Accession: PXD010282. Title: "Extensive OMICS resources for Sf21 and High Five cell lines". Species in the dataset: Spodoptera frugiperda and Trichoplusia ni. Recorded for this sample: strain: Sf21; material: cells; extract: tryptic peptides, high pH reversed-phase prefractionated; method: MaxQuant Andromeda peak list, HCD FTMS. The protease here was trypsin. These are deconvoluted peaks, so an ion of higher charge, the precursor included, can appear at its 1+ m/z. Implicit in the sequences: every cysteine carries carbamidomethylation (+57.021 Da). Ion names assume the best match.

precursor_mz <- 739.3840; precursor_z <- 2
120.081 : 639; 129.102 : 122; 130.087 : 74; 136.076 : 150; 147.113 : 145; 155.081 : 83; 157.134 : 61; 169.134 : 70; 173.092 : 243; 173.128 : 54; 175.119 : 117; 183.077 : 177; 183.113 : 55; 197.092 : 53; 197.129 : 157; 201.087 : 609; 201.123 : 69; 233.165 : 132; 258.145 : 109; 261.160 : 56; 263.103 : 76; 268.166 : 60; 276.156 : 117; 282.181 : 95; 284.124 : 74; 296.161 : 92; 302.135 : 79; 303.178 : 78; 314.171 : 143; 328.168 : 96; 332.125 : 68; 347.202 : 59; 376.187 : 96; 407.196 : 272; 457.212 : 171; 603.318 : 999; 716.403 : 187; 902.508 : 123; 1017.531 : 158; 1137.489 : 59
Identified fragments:
147.113  y1 +K
276.156  y2 +E
407.196  y3 +M
603.318  y5 +PV
716.403  y6 +I
902.508  y8 +SV
1017.531  y9 +D
201.087  b2 +EA
314.171  b3 +L
129.102  y1-H2O
130.087  y1-NH3
258.145  y2-H2O
183.077  b2-H2O
296.161  b3-H2O
173.092  a2
169.134  int(PV-CO)
197.129  int(PV)
233.165  int(LF-CO)
261.160  int(LF)
263.103  int(FD)
284.124  int(DSV-H2O)
302.135  int(DSV)
328.168  int(PVM)
376.187  int(LFD)
457.212  int(PVME)
120.081  imm(F)
First choice: EALFDSVIPVMEK
Estimated confidence: very high
Alternative assignments: none
Calculated mass: 1476.7534 Da; Error: +0.0 ppm; Explained intensity: 83%; Backbone bonds with an ion: 9 of 12; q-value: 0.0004; Observed mass: 1476.753 Da